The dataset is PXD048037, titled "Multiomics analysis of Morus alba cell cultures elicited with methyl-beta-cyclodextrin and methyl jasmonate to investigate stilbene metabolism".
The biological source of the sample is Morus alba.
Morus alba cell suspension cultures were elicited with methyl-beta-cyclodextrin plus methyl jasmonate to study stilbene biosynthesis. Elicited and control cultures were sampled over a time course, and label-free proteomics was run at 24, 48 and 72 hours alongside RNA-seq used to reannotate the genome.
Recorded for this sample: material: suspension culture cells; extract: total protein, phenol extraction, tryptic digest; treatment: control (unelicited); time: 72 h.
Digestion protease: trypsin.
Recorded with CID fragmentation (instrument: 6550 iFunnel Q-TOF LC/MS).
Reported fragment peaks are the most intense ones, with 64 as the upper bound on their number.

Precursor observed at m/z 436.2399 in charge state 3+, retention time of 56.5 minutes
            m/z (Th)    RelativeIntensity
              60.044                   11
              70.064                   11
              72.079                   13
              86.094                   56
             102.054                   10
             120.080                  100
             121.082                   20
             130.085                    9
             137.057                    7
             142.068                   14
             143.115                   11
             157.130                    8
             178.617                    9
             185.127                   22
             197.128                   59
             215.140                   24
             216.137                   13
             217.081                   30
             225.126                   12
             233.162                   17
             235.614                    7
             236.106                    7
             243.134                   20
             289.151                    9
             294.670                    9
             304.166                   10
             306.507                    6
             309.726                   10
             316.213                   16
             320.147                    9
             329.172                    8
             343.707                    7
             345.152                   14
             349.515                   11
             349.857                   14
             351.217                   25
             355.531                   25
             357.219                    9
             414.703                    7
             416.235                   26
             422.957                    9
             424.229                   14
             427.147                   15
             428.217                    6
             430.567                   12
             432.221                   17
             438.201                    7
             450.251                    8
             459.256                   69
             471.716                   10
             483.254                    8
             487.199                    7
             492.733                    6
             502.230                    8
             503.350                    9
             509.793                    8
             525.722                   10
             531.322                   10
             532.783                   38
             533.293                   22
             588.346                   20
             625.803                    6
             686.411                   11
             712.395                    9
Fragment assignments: 531.322: y4, 588.346: y5, 351.217: y6++, 459.256: y8++, 306.507: y8+++, 532.783: y9++, 355.531: y9+++, 243.134: b2, 450.251: y8-H2O++, 225.126: b2-H2O, 102.054: a1, 215.140: a2, 430.567: precursor-NH3+++, 60.044: immonium S, 86.094: immonium L/I, 120.080: immonium F, 121.082: immonium F isotope
Top hit: ELFSEIGDLKR (firm, 98%)
Formula: C58H95N15O19
Share of listed intensity explained: 45%
Bonds covered: 5 of 10
Protein match: RNA and export factor-binding protein 2 (L484_027188, W9S960)
Residues: 120-130